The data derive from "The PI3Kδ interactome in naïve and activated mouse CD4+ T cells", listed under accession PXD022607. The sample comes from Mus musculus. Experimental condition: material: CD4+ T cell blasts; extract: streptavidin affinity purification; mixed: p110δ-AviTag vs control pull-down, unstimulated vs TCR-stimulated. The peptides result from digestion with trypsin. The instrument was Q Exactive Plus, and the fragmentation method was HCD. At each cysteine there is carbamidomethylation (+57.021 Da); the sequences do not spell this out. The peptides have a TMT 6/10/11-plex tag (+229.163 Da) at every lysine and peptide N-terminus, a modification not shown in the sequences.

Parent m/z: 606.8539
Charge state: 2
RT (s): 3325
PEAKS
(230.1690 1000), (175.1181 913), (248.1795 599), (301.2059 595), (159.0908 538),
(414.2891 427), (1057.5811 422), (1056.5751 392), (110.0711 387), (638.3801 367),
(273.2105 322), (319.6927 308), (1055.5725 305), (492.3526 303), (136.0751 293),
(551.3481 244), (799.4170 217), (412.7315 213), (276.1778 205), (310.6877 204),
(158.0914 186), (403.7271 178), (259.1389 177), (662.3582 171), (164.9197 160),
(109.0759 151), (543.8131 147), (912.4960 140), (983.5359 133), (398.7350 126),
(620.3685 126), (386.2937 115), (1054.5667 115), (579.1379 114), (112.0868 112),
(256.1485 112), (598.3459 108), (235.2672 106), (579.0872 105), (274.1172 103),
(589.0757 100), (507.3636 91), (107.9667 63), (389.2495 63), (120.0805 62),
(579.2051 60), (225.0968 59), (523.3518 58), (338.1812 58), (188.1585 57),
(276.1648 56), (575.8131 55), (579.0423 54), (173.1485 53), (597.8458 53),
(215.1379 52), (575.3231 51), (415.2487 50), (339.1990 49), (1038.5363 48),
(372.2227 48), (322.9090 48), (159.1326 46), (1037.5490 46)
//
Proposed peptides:
#1 AIHSWLTR, almost certain, 99%
PTMs: only the fixed ones | Elemental formula: C53[13C]4H90N15[15N]O13 | Calculated mass: 1211.6978 Da | Precursor mass error: -3.7 ppm | Bonds covered: 7 of 7 | Species: Mus musculus | Order not fixed by the main ion series: none
Peak annotations:
y1	175.1181
y2	276.1648
y3	389.2495
y4	575.3231
y5	662.3582
y6	799.4170
y7	912.4960
b1	301.2059
b2	414.2891
b3	551.3481
b4	638.3801
b4++	319.6927
b5++	412.7315
y1-NH3	158.0914
y2-NH3	259.1389
y3-NH3	372.2227
b4-H2O	620.3685
b4-H2O++	310.6877
b5-H2O++	403.7271
a1	273.2105
a2	386.2937
a3	523.3518
p-H2O++	597.8458
internal LT	215.1379
internal HS	225.0968
internal SW	274.1172
internal IHS	338.1812
H immonium	110.0711
R-NH3 immonium	112.0868
W immonium	159.0908
intact tag	230.1690